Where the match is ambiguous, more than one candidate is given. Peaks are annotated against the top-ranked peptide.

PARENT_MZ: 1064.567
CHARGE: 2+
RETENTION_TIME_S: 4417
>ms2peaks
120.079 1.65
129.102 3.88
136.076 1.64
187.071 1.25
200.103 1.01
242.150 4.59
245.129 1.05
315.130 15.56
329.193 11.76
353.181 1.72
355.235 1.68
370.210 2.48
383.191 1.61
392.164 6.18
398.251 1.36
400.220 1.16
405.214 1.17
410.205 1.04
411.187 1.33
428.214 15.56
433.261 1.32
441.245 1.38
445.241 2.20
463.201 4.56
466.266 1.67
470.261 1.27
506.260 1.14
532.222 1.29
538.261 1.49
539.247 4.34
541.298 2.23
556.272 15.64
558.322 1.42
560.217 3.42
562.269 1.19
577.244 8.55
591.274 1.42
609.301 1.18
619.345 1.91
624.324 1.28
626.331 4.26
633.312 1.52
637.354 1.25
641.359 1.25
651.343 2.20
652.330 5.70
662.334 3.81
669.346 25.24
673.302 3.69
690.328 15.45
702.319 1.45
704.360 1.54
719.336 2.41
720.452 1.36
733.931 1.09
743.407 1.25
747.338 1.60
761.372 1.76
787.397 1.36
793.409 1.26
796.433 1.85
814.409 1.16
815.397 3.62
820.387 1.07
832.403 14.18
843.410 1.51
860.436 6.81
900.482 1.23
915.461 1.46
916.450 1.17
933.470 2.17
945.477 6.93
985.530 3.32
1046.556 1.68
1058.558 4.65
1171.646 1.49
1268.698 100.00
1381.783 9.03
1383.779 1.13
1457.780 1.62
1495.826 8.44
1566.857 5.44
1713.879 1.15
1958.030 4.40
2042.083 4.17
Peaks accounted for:
mz,ion
329.193,y3 +GPR
832.403,y7
945.477,y8 +L
1058.558,y9 +L
1171.646,y10 +L
1268.698,y11 +P
1381.783,y12 +I
1495.826,y13 +N
1566.857,y14 +A
1713.879,y15 +M[Oxidation]
1958.030,y17 +PF
562.269,b5
633.312,b6 +A
747.338,b7 +N
860.436,b8 +I
626.331,y11-NH3²⁺
796.433,b8-CH4SO
843.410,b8-NH3
245.129,int. PF
392.164,int. PFM[Oxidation]
463.201,int. APFM[Oxidation]
577.244,int. PFM[Oxidation]AN
690.328,int. PFM[Oxidation]ANI
120.079,imm. F
136.076,imm. Y
Possible sequences:
  VAPFM[Oxidation]ANIPLLLYPQDGPR: 99%
Formula: C99H154N24O26S; Theoretical neutral mass: 2127.1187 Da; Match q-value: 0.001; Order not shown by the fragments: V1-A2, P3-F4, Y13-D16, G17-R19

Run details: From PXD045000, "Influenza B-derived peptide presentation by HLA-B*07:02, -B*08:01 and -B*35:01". The material is from Homo sapiens. Data were acquired on peptides that had not been treated with a protease. The instrument used was Q Exactive.